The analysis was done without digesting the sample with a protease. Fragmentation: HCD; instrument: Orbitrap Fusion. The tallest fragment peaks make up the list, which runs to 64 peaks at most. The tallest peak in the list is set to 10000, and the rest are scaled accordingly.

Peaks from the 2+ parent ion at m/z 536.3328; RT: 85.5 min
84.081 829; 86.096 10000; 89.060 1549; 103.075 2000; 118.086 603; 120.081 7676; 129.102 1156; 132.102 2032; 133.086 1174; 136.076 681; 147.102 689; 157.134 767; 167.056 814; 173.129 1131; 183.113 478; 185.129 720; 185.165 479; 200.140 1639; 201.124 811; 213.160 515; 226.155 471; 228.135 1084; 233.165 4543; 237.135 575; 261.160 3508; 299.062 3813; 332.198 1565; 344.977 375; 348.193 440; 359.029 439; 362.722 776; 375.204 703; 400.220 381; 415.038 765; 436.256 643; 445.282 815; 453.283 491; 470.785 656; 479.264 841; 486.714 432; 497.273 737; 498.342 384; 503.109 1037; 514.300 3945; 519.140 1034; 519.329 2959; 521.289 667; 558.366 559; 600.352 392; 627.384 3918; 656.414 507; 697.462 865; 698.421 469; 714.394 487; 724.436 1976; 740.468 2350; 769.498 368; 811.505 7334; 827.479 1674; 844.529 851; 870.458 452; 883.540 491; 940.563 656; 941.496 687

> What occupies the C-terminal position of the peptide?
L/I, leucine or isoleucine.

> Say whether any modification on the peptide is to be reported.
Nope.

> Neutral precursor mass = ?
Multiplying (m/z − 1.00728) by 2 gives a neutral mass of 1070.651 Da.

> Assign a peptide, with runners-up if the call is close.
FLAILPREI
Reliability: 99%
Other contenders: n/a

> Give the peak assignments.
ion	m/z
immonium L/I	86.096
immonium F	120.081
y1	132.102
internal LA-CO	157.134
internal LA	185.129
a2	233.165
b2	261.160
b3	332.198
y3-NH3	400.220
b4	445.282
b8++	470.785
y4-NH3	497.273
y4	514.300
b5	558.366
y5	627.384
y6	740.468
b8	940.563

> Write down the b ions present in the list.
b2, b3, b4, b5 and b8.

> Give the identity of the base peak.
The peak at m/z 86.096 is the ion immonium L/I, which here means the immonium ion of leucine or isoleucine.

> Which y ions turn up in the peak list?
y1, y4, y5 and y6.